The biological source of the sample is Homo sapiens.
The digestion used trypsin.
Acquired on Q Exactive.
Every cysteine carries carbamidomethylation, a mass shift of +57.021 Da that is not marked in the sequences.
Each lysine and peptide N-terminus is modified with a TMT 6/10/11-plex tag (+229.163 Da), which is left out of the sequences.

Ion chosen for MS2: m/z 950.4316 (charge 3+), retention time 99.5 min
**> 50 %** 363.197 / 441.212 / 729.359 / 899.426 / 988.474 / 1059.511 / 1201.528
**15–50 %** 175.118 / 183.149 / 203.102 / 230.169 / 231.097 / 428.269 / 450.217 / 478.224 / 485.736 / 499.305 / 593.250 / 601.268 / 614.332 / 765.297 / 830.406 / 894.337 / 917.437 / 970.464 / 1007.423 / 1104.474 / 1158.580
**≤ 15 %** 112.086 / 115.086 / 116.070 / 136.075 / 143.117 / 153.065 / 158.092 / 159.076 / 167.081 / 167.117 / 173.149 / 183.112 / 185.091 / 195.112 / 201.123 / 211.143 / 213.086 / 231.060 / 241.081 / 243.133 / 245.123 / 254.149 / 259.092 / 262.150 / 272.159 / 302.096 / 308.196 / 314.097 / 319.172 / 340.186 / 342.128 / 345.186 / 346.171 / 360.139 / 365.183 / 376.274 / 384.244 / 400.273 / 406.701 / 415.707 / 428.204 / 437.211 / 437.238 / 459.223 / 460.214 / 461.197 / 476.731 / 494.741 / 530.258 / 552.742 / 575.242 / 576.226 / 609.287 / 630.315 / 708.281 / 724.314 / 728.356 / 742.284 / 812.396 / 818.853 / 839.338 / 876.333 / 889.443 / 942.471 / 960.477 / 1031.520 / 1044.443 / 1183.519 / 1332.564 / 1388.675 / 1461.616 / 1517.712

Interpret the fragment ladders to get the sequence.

Precursor m/z = 950.4316, charge = 3+, neutral mass = 2848.273 Da.

y ions in order from the C-terminus, measured from water plus a proton (19.018):
y1 175.118: +156.100 = R
y2 262.150: +87.032 = S
y3 363.197: +101.047 = T
y4 478.224: +115.027 = D
y5 593.250: +115.026 = D
y6 708.281: +115.031 = D
y7 765.297: +57.016 = G
y8 894.337: +129.040 = E
y9 1007.423: +113.086 = L/I
y10 1104.474: +97.051 = P
y11 1201.528: +97.054 = P
y12 1332.564: +131.036 = M
y13 1461.616: +129.052 = E
End of the y ladder to MH+: 1387.66 = an unassigned stretch

With a proton (1.007) as the starting point, the b ladder from the N-terminus reads:
b2 428.269: +427.262 = maybe P + T, after taking off the terminal +229.16; order not shown
b3 499.305: +71.036 = A
b4 614.332: +115.027 = D
b5 729.359: +115.027 = D
b6 830.406: +101.047 = T
b7 917.437: +87.031 = S
b8 988.474: +71.037 = A
b9 1059.511: +71.037 = A
b10 1158.580: +99.069 = V
b12 1388.675: +230.095 = maybe E + T, or M + V; order not shown
b13 1517.712: +129.037 = E

Putting the steps together: {427.262}ADDTSAAV{230.095}EMPPLEGDDDTSR. This is not a full sequence. L = Leu or Ile.

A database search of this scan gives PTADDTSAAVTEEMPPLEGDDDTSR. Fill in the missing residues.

The gap of 427.262 is [TMT6plex]-PT, calculated 427.263.
The gap of 230.095 is TE, calculated 230.090.
Whole peptide: calculated 2848.276 Da, measured 2848.273.

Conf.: 0.99
Peak annotations:
112.09,R-NH3 immonium
158.09,y1-NH3
159.08,internal SA
167.12,internal PP-CO
175.12,y1
183.11,internal VT-H2O
183.15,internal PL-CO
195.11,internal PP
201.12,internal VT
203.10,internal TE-CO
211.14,internal PL
213.09,internal TE-H2O
230.17,intact tag
231.06,internal DD
231.10,internal TE
241.08,internal EE-H2O
243.13,internal LE
245.12,y2-NH3
254.15,internal AVT-H2O
259.09,internal EE
262.15,y2
272.16,internal AVT
302.10,internal ADD
308.20,internal PPL
340.19,internal PLE
342.13,internal TEE-H2O
345.19,y3-H2O
346.17,y3-NH3
360.14,internal TEE
363.20,y3
400.27,a2
428.27,b2
437.24,internal PPLE
460.21,y4-H2O
461.20,y4-NH3
478.22,y4
499.31,b3
552.74,y10++
575.24,y5-H2O
576.23,y5-NH3
593.25,y5
601.27,y11++
609.29,internal PPLEGD
614.33,b4
708.28,y6
729.36,b5
765.30,y7
812.40,b6-H2O
830.41,b6
876.33,y8-H2O
889.44,a7
894.34,y8
899.43,b7-H2O
917.44,b7
960.48,a8
970.46,b8-H2O
988.47,b8
1007.42,y9
1031.52,a9
1059.51,b9
1104.47,y10
1158.58,b10
1183.52,y11-H2O
1201.53,y11
1332.56,y12
1388.68,b12
1461.62,y13
1517.71,b13